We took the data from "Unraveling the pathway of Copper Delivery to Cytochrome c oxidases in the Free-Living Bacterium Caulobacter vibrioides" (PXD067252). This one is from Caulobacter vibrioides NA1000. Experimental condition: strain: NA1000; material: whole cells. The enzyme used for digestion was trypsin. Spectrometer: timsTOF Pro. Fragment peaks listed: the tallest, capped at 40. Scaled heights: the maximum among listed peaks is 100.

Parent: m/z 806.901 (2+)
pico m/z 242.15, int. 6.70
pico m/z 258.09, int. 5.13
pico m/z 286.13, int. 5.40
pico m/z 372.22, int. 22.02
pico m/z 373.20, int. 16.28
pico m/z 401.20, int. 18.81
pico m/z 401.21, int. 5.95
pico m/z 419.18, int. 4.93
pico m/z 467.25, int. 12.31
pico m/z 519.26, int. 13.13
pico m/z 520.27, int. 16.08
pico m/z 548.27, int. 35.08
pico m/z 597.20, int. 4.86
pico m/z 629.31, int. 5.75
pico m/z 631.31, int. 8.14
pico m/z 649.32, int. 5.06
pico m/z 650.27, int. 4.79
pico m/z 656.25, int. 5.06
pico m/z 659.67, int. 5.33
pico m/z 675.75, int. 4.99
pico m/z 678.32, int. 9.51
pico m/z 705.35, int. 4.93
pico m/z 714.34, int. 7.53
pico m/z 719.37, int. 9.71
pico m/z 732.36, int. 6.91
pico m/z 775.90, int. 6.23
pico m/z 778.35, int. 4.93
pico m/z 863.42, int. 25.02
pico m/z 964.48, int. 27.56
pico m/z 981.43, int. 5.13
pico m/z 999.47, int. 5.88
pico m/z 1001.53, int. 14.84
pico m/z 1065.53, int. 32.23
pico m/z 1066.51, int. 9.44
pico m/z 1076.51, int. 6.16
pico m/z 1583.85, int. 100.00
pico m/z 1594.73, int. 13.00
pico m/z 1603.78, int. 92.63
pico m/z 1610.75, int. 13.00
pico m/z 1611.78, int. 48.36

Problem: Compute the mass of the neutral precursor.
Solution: Subtract 1.00728 from the m/z and multiply the result by 2: 1611.787 Da.

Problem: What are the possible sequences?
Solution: {"LTDAFTTGSSIM(ox)PQK": "firm"}

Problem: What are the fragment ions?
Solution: y3 372.22, y4 519.26, y6 719.37, y8 863.42, y9 964.48, y10 1065.53, b4 401.20, b5 548.27, b6 649.32, b10 981.43, b6-H2O 631.31, b7-H2O 732.36, b11-H2O 1076.51, a4 373.20, a5 520.27